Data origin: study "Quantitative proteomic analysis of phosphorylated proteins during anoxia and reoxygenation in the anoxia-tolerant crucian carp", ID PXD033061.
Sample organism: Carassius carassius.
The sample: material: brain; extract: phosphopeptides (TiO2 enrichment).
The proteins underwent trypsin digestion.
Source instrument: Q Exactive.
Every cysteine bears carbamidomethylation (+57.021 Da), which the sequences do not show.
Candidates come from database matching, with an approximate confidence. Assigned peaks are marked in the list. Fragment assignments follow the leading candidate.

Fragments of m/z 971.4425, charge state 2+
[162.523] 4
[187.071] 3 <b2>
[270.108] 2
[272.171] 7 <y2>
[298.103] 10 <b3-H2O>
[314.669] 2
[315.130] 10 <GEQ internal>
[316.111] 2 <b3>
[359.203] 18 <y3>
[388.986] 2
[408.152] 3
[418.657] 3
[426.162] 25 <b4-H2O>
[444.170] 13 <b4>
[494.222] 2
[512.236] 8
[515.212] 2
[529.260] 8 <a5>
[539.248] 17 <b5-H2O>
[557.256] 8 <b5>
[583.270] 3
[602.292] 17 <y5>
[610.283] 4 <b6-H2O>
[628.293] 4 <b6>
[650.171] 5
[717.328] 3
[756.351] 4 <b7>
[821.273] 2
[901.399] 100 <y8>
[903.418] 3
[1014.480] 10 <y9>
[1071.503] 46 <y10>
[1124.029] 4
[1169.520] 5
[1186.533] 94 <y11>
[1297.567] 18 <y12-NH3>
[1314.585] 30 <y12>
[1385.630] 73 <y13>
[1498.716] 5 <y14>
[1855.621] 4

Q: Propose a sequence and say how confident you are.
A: EGEQIAQN[+0.9840]GLPSDQDSPR
Match confidence: 99%
Also possible: none close

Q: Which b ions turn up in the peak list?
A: b2, b3, b4, b5, b6 and b7.

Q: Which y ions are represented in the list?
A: y2, y3, y5, y8, y9, y10, y11, y12, y13 and y14.